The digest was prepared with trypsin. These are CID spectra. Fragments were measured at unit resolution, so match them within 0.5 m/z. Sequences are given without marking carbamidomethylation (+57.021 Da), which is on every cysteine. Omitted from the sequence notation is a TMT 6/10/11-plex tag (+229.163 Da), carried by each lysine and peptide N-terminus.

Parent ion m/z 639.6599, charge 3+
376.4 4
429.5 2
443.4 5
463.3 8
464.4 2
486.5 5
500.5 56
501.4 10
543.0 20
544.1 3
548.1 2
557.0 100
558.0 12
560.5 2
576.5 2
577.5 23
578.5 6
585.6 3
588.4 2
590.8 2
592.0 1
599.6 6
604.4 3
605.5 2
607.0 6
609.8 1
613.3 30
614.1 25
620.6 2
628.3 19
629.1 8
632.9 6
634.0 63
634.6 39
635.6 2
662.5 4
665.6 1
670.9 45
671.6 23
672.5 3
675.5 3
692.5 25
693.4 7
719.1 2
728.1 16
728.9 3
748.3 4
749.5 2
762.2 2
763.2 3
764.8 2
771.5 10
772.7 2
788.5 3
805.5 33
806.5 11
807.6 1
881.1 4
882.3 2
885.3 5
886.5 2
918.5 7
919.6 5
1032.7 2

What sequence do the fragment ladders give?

Given a precursor m/z of 639.6599 and a charge of 3+, the neutral mass equals 1915.958 Da.

Reading the y ions from the C-terminus, with water plus a proton (19.018) as the start:
y1 376.4: +357.4 = K(+229.16)
y2 463.3: +86.9 = S
y3 577.5: +114.2 = N
y4 692.5: +115.0 = D
y5 805.5: +113.0 = L/I
y6 918.5: +113.0 = L/I
y7 1032.7: +114.2 = N
Beyond the last y ion, up to the whole peptide (MH+): 884.3 = residues not identified by this step

b ions read from the N-terminal end; the starting point is a proton (1.007):
b? 748.3: +747.3 = residues not identified by this step
b? 885.3: +137.0 = H

Reading, N- to C-terminus: [747.3]HNLLDNSK (unresolved stretches are given as masses). Each L may be isoleucine.

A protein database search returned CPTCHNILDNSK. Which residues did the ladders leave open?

747.3 Da is (tmt)-C(cam)PTC(cam), whose residues add up to 747.325.
The whole peptide comes to 1915.965 Da, against 1915.958 measured.

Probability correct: 99%
Explained peaks:
y1 376.4
y2 463.3
y3 577.5
y4 692.5
y5 805.5
y6 918.5
y7 1032.7
y8^2+ 585.6
b4 748.3
b5 885.3
b5^2+ 443.4
b6^2+ 500.5
b7^2+ 557.0
b8^2+ 613.3
b9^2+ 670.9
b10^2+ 728.1
b11^2+ 771.5
y5-NH3 788.5
p-H2O^3+ 634.0
y2 iso1 464.4
y3 iso1 578.5
y4 iso1 693.4
b4 iso1 749.5
y5 iso1 806.5
y6 iso1 919.6